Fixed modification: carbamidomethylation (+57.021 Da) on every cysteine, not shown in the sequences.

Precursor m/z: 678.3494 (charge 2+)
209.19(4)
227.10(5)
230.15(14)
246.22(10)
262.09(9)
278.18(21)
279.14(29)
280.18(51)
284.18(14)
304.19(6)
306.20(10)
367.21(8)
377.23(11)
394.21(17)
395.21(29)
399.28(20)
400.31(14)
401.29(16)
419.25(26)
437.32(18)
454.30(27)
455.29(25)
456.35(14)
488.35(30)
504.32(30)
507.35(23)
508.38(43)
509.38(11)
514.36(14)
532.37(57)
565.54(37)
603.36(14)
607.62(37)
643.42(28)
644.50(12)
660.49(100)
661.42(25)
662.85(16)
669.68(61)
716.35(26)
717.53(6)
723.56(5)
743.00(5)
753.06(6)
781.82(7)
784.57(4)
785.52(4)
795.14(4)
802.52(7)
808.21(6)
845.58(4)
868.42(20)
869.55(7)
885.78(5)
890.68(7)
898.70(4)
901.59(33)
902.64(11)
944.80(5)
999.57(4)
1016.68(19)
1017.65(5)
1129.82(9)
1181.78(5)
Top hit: PEIDGKLDGGAQR
Confidence: 0.99
Modified residues: none
Elemental formula: C56H94N18O21
Error: +0.1 ppm
Backbone bonds with an ion: 7 of 12
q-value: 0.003
Precursor neutral mass: 1354.684 Da
Specificity: one end was not made by the enzyme
Residues the ladder does not order: P1-E2, G5-K6, G9-Q12
Peaks accounted for: 209.19: b2-H2O, 227.10: b2, 377.23: b7^2, 437.32: b4-H2O, 488.35: y5, 565.54: y11^2, 603.36: y6, 669.68: p-H2O^2, 716.35: y7, 717.53: y7+i, 868.42: b8, 869.55: b8+i, 901.59: y9, 902.64: y9+i, 999.57: y10-NH3, 1016.68: y10, 1017.65: y10+i, 1129.82: y11, 1181.78: b12

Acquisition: Sample organism: Staphylococcus aureus subsp. aureus str. Newman. Conditions of this sample: strain: Newman; material: cells; medium: chemically defined medium without methionine; treatment: methionine addition after methionine deprivation; dose: 10 mM methionine. enzyme=trypsin. MS2 resolution: low (0.5 m/z tolerance).